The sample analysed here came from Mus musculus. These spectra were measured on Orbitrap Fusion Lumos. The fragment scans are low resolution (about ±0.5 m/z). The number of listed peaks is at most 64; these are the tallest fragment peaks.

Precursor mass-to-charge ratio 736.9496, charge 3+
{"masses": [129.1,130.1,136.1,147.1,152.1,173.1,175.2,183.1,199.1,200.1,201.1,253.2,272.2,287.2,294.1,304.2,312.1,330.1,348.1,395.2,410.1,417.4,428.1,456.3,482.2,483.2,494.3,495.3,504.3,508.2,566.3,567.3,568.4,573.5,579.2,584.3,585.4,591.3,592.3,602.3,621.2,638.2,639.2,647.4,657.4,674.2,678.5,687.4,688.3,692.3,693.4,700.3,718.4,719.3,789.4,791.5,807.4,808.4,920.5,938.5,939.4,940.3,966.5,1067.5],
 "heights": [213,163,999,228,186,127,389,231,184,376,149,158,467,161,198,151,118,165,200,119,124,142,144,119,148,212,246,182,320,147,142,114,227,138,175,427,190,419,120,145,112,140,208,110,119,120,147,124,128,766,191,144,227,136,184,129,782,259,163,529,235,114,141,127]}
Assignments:
  175.2 y1
  183.1 b2-17
  200.1 b2
  287.2 b3
  304.2 y2
  417.4 y3
  504.3 y4
  584.3 b7-98
  585.4 b7-98 13C
  591.3 y5
  592.3 y5 13C
  692.3 y6
  693.4 y6 13C
  789.4 y7-18
  807.4 y7
  808.4 y7 13C
  938.5 y8
  939.4 y8 13C
  1067.5 y9
First choice: AQSNGS[Phospho]GNGSDSEMDTSSLER
Estimated probability: 0.45
Other possibilities: AQSNGSGNGS[Phospho]DSEMDTSSLER, 0.25; AQSNGSGNGSDS[Phospho]EMDTSSLER, 0.20; AQS[Phospho]NGSGNGSDSEMDTSSLER, 0.15
These differ only in where the modification sits.
From protein: Rho GTPase-activating protein 35 (Arhgap35, Q91YM2)
Taxon: Mus musculus
Precursor neutral mass: 2207.827 Da